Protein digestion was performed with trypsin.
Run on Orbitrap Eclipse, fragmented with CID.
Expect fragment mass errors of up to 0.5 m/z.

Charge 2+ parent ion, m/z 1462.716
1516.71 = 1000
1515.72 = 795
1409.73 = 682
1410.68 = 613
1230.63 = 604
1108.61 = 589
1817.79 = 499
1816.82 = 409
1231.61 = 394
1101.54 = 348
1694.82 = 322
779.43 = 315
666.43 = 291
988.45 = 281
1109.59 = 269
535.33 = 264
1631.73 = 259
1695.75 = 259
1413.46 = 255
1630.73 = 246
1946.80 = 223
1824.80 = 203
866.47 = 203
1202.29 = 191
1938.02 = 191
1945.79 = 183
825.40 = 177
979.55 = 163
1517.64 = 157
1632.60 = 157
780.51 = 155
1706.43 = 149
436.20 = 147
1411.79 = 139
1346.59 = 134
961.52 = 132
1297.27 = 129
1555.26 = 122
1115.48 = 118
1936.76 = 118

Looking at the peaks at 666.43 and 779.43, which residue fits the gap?
The observed gap, 113.00, agrees with the residue mass of leucine or isoleucine (L/I), 113.08.

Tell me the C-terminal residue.
R (arginine).

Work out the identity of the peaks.
* 825.40 = y7
* 988.45 = y8 +Y
* 1101.54 = y9 +I
* 1230.63 = y10 +E
* 1515.72 = y13 +GLD
* 1630.73 = y14 +D
* 1816.82 = y16 +GE
* 1945.79 = y17 +E
* 436.20 = b1 +[TMTpro]-M
* 535.33 = b2 +V
* 666.43 = b3 +M
* 779.43 = b4 +I
* 866.47 = b5 +S
* 979.55 = b6 +L
* 1108.61 = b7 +E
* 1409.73 = b10 +GED
* 1694.82 = b13 +GLD
* 961.52 = b6-H2O
* 780.51 = b4 13C
* 1109.59 = b7 13C
* 1231.61 = y10 13C
* 1410.68 = b10 13C
* 1631.73 = y14 13C
* 1695.75 = b13 13C
* 1817.79 = y16 13C
* 1946.80 = y17 13C

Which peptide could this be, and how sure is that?
[TMTpro]-MVMISLEGEDGLDEIYSFSESLR 0.99

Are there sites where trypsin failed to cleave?
No missed sites.

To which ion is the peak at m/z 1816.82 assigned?
At m/z 1816.82 the ion is y16, which denotes the last 16 residues (GEDGLDEIYSFSESLR), charge 1+.

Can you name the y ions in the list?
y7, y8, y9, y10, y13, y14, y16 and y17.

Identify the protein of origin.
X-ray repair cross-complementing protein 5 (XRCC5, P13010), residues 210 to 232.